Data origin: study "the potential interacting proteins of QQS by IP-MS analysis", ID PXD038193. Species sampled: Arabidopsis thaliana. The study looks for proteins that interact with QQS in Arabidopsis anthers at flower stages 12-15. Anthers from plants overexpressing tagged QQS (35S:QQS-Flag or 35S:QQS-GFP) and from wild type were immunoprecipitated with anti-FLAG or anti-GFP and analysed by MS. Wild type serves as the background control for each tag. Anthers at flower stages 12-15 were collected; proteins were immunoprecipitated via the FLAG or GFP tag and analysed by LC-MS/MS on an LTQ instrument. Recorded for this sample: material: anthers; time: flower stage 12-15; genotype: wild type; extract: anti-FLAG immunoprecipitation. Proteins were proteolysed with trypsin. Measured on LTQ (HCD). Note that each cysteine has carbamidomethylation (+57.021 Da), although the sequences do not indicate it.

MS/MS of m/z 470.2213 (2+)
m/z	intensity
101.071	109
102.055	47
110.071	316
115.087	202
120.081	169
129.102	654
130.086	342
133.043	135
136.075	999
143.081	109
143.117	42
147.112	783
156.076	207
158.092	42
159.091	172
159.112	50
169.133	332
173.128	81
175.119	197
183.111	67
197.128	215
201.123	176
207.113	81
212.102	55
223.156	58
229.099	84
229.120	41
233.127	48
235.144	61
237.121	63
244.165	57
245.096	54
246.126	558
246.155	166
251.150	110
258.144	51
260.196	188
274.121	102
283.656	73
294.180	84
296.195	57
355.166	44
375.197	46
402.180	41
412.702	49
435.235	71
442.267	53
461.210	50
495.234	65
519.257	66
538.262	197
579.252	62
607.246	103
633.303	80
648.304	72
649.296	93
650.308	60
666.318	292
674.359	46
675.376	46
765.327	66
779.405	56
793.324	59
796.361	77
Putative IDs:
  CLQYEAR (secure)
Molecular formula: C39H62N12O13S | Calculated mass: 938.4280 Da | Precursor error: +0.0 ppm | Share of listed intensity explained: 35% | Bonds covered: 6 of 6 | Measured neutral mass: 938.428 Da
Fragment matches: {"101.071": "imm Q", "102.055": "imm E", "133.043": "a1", "136.075": "imm Y", "158.092": "y1-NH3", "175.119": "y1", "246.126": "a2", "246.155": "y2", "274.121": "b2", "375.197": "y3", "402.180": "b3", "461.210": "parent-H2O++", "538.262": "y4", "648.304": "y5-H2O", "649.296": "y5-NH3", "666.318": "y5", "765.327": "b6", "779.405": "y6"}